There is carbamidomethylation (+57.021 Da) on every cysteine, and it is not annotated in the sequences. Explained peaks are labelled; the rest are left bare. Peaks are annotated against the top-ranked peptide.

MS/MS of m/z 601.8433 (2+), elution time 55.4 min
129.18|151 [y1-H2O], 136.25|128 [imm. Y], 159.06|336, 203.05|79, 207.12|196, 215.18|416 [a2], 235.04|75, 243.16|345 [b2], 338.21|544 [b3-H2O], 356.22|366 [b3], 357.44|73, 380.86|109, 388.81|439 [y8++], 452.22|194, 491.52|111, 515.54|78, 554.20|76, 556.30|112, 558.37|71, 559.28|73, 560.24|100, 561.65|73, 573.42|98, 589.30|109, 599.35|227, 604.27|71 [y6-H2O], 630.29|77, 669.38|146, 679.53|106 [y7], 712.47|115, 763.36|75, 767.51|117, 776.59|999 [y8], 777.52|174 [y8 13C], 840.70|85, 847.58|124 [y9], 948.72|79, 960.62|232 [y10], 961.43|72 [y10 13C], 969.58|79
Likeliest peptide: EILAPGGAYLAK
Probability correct: 0.90
PTMs: none | Chemical formula: C56H91N13O16 | Calculated monoisotopic mass: 1201.6707 Da | Precursor error: +1.1 ppm | Matched intensity: 58% | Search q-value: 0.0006 | Observed mass: 1201.672 Da

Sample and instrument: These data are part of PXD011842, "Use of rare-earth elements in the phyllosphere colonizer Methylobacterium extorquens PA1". The sample analysed here came from Methylorubrum extorquens PA1. Protease for the digest: trypsin. Mass spectrometer Orbitrap Fusion, fragmentation HCD. Low-resolution MS/MS; allow 0.5 m/z on fragment masses.